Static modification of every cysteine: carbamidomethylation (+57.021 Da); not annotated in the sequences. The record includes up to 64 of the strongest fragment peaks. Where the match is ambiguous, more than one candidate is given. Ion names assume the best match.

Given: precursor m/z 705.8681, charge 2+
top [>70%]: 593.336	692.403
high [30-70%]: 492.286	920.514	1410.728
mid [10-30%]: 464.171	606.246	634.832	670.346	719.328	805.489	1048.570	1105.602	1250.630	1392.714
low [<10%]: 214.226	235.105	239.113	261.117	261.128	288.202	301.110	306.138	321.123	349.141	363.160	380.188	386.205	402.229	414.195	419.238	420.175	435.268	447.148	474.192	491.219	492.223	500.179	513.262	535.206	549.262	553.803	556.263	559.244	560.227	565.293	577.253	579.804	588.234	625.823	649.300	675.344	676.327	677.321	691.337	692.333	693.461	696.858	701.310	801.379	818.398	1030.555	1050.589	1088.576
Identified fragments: no ion series assigned
Proposed sequence: no reliable match
Observed mass: 1409.722 Da

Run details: The proteins had been digested by trypsin.